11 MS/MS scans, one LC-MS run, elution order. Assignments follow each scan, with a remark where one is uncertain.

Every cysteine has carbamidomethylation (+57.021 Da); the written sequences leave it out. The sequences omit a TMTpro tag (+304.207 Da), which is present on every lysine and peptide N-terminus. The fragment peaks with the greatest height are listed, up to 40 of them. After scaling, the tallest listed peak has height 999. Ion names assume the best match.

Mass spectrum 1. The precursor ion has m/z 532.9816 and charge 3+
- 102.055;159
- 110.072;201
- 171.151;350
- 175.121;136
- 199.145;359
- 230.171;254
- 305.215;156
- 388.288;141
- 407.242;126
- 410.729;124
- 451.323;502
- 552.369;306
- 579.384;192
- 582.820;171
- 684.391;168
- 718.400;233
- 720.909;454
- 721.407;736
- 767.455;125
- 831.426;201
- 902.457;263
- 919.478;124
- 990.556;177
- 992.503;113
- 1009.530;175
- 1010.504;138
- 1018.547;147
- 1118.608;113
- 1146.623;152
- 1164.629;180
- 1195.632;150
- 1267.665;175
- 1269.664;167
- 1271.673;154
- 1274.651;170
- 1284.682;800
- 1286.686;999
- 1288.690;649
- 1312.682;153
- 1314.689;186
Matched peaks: 451.32 -> y1 +K, 579.38 -> y2 +Q, 919.48 -> b5, 1018.55 -> b6 +V, 1146.62 -> b7 +Q, 990.56 -> y6-NH3, 831.43 -> b4-NH3, 902.46 -> b5-NH3, 102.06 -> imm. E, 305.22 -> cleaved tag
Peptide: EREEAVQK, fairly confident, 90%

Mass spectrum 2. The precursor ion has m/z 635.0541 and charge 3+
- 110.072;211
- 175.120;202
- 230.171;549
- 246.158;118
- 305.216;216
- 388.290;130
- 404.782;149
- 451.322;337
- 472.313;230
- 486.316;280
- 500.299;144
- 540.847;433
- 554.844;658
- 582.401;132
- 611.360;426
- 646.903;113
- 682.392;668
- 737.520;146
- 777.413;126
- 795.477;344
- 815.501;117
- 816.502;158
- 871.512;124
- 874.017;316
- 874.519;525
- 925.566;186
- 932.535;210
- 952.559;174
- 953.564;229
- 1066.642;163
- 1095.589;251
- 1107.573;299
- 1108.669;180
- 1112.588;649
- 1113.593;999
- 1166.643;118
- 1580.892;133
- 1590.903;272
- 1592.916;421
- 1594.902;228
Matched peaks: 451.32 -> y1 +K, 611.36 -> y2 +C, 682.39 -> y3 +A, 795.48 -> y4 +L, 932.54 -> y5 +H, 1166.64 -> y7 +AY, 737.52 -> b1 +K, 404.78 -> b2++ +A, 486.32 -> b3++ +Y, 554.84 -> b4++ +H, 646.90 -> b6++ +LA, 110.07 -> imm. H, 305.22 -> cleaved tag
Peptide: KAYHLACK, confident, 99%

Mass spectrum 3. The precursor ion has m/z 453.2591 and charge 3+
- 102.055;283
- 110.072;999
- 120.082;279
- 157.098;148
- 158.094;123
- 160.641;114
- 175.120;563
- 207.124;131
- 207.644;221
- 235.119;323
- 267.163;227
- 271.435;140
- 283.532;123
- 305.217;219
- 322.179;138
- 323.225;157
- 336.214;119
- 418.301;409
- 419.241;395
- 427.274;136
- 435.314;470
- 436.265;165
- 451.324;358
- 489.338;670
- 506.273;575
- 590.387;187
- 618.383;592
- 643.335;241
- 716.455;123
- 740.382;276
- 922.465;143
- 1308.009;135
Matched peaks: 175.12 -> y1 +R, 419.24 -> y3 +PF, 506.27 -> y4 +S, 643.34 -> y5 +H, 740.38 -> y6 +P, 418.30 -> b1 +L, 489.34 -> b2 +A, 618.38 -> b3 +E, 158.09 -> y1-NH3, 922.47 -> y8-H2O, 590.39 -> a3, 207.12 -> internal PH-CO, 235.12 -> internal PH, 102.06 -> imm. E, 110.07 -> imm. H, 120.08 -> imm. F, 305.22 -> cleaved tag
Peptide: LAEPHSPFR, confident, 99%

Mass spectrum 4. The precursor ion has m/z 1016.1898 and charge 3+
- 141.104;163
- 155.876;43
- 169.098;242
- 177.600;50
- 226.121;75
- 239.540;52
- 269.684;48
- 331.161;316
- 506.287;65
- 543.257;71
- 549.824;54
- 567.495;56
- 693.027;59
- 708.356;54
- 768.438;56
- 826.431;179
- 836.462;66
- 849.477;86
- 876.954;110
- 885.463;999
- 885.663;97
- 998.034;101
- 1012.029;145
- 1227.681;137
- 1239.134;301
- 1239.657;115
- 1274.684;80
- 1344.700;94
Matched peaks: 331.16 -> y4, 885.46 -> b14++, 1012.03 -> b17++ +PGV, 1239.13 -> b21++, 876.95 -> b14-NH3++, 141.10 -> internal AP-CO, 169.10 -> internal AP, 226.12 -> internal PAG
Peptide: RPTAPSTPDSSRPDPGVPLEDAPAPAGS, tentative, 60%

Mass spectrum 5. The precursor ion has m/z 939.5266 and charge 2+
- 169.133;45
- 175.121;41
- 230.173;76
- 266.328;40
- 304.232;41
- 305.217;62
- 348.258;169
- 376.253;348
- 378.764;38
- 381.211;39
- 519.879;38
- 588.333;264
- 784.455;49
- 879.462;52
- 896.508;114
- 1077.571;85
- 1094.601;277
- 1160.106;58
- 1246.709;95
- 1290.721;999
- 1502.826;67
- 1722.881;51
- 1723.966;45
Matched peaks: 175.12 -> y1 +R, 1094.60 -> y11, 1290.72 -> y13 +PV, 376.25 -> b1 +A, 588.33 -> b3 +PD, 784.46 -> b5 +PV, 1077.57 -> y11-NH3, 348.26 -> a1, 305.22 -> cleaved tag
Peptide: APDPVPTPGPASAQLR, fairly confident, 90%

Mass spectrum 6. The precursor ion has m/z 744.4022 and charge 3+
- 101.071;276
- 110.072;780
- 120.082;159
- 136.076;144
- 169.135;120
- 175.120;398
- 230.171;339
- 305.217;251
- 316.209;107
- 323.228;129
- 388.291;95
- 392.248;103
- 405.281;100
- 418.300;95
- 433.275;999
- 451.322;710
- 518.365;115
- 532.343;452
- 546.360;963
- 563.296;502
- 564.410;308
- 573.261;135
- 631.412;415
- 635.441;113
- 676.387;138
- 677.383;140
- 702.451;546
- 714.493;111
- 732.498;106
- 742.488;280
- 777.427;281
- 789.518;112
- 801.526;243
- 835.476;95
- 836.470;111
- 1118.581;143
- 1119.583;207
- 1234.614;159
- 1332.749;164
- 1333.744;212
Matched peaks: 175.12 -> y1 +R, 563.30 -> y4 +PYQ, 676.39 -> y5 +L, 777.43 -> y6 +T, 1118.58 -> y9 +GFH, 433.28 -> b1 +Q, 546.36 -> b2 +L, 742.49 -> b4 +PV, 405.28 -> a1, 518.37 -> a2, 101.07 -> imm. Q, 110.07 -> imm. H, 120.08 -> imm. F, 136.08 -> imm. Y, 305.22 -> cleaved tag
Peptide: QLPVQQDGFHTLPYQR, confident, 99%

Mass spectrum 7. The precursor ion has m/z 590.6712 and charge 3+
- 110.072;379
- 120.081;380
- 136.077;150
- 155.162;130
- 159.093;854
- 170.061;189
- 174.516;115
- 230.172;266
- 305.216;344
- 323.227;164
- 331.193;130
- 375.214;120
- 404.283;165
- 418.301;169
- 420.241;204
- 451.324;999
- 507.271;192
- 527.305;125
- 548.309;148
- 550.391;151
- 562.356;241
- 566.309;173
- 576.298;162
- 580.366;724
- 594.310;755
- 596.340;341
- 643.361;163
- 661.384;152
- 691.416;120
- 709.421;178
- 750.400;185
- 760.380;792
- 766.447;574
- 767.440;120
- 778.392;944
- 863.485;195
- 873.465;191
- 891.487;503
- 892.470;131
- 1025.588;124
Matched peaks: 451.32 -> y1 +K, 580.37 -> y2 +E, 766.45 -> y3 +W, 420.24 -> b1 +D, 507.27 -> b2 +S, 594.31 -> b3 +S, 778.39 -> b5 +PS, 891.49 -> b6 +L, 562.36 -> y2-H2O, 375.21 -> y3-NH3++, 576.30 -> b3-H2O, 760.38 -> b5-H2O, 873.47 -> b6-H2O, 566.31 -> a3, 750.40 -> a5, 863.49 -> a6, 159.09 -> imm. W, 305.22 -> cleaved tag
Peptide: DSSPSLIWEK, confident, 99%

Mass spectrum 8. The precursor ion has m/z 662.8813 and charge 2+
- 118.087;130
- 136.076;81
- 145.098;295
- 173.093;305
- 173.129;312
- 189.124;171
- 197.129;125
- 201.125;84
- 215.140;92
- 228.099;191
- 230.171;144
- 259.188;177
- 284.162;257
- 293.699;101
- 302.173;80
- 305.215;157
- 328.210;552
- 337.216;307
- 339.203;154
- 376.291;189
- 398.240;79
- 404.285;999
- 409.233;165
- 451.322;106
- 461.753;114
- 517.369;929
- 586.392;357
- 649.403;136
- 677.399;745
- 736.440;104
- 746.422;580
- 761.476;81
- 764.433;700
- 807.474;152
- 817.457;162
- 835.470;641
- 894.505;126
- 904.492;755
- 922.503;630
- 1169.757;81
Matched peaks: 118.09 -> y1 +V, 189.12 -> y2 +A, 404.29 -> b1 +V, 517.37 -> b2 +L, 677.40 -> b3 +C, 764.43 -> b4 +S, 835.47 -> b5 +A, 922.50 -> b6 +S, 746.42 -> b4-H2O, 817.46 -> b5-H2O, 904.49 -> b6-H2O, 376.29 -> a1, 649.40 -> a3, 736.44 -> a4, 807.47 -> a5, 894.51 -> a6, 145.10 -> internal TA-CO, 173.09 -> internal TA, 173.13 -> internal SL-CO, 197.13 -> internal LT-H2O, 201.13 -> internal SL, 215.14 -> internal LT, 284.16 -> internal SLT-H2O, 302.17 -> internal SLT, 305.22 -> cleaved tag
Peptide: VLCSASLTAV, confident, 99%

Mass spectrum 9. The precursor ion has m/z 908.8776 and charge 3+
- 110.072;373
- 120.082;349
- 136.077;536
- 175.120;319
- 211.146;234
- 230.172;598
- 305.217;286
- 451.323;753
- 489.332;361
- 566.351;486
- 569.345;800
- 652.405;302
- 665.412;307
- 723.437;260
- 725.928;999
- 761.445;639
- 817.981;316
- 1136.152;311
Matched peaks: 451.32 -> y1 +K, 566.35 -> y2 +D, 665.41 -> y3 +V, 569.35 -> b5++, 725.93 -> b8++ +VVD, 761.45 -> b9++ +A, 817.98 -> b10++ +L, 211.15 -> internal PL, 305.22 -> cleaved tag
Peptide: DGLKDVVDALQSPLVDK, fairly confident, 90%

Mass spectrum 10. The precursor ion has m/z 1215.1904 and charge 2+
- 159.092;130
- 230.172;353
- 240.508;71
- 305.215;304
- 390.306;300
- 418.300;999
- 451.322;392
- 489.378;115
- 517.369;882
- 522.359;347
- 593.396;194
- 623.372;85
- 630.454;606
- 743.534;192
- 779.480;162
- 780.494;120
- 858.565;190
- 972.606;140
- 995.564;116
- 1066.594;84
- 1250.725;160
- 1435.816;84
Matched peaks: 451.32 -> y1 +K, 522.36 -> y2 +A, 593.40 -> y3 +A, 779.48 -> y4 +W, 1066.59 -> y7 +ASE, 418.30 -> b1 +L, 517.37 -> b2 +V, 630.45 -> b3 +I, 743.53 -> b4 +L, 858.57 -> b5 +D, 972.61 -> b6 +N, 390.31 -> a1, 489.38 -> a2, 159.09 -> imm. W, 305.22 -> cleaved tag
Peptide: LVILDNYDLASEWAAK, confident, 99%

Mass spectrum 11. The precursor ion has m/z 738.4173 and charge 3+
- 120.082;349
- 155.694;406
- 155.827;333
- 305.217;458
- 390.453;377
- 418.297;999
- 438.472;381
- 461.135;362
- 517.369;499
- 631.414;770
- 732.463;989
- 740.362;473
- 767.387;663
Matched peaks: 767.39 -> y6, 418.30 -> b1 +L, 517.37 -> b2 +V, 631.41 -> b3 +N, 732.46 -> b4 +T, 120.08 -> imm. F, 305.22 -> cleaved tag
Peptide: LVNTLSSVTNLFSNPFR, fairly confident, 90%

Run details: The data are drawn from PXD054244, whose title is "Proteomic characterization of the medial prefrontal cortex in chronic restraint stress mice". Taxon: Mus musculus. Conditions of this sample: material: medial prefrontal cortex. Digestion was done with trypsin. Which instrument? Orbitrap Fusion Lumos.